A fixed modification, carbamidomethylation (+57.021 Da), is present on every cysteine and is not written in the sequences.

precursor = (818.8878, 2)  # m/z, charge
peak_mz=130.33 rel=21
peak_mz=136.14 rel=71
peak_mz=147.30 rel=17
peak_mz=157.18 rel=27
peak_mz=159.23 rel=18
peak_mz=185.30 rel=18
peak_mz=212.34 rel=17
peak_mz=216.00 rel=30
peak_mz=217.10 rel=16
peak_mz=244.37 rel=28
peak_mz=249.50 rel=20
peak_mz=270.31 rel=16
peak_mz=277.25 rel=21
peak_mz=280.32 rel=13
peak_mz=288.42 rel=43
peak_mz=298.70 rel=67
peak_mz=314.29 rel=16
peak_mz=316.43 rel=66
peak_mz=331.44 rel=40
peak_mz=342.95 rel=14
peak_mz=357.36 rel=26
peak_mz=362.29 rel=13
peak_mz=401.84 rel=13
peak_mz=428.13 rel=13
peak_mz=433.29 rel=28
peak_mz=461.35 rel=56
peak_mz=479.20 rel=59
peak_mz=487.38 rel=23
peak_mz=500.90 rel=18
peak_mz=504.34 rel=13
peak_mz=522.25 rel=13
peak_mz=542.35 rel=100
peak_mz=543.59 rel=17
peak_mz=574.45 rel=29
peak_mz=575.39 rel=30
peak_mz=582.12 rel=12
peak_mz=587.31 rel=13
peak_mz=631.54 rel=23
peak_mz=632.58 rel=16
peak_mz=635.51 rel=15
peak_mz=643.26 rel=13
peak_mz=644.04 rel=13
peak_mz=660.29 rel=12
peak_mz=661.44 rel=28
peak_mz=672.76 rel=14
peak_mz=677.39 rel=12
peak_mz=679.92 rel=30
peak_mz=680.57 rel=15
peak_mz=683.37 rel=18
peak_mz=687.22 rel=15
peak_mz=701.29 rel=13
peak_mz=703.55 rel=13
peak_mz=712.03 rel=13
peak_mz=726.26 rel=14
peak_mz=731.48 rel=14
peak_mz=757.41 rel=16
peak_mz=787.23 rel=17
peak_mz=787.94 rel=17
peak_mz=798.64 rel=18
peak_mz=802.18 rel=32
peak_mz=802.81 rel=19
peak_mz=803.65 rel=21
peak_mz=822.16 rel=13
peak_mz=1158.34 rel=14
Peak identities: 147.30 y1; 331.44 y3; 542.35 y5; 401.84 y7²⁺; 661.44 y11²⁺; 316.43 b2; 479.20 b3; 314.29 y3-NH3; 461.35 b3-H2O; 574.45 b4-H2O; 703.55 b5-NH3; 288.42 a2; 136.14 Y immonium; 159.23 W immonium
Best hit: EWYLQDPYPNPSK, very high, 98%
Molecular formula: C77H105N17O23 | Monoisotopic mass: 1635.7569 Da | Cleavages seen: 6 of 12 | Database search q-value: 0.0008 | Stretches of unproven order: E1-W2, L4-D6, P7-Y8, P9-N10, P11-S12

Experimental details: The sample was sourced from Mus musculus. Conditions of this sample: material: retina; genotype: RhoP23H/WT heterozygous; health: retinitis pigmentosa model (autosomal dominant). Peptides were produced with trypsin as the protease. MS instrument: Orbitrap Fusion Lumos | fragmentation: HCD. Expect fragment mass errors of up to 0.5 m/z.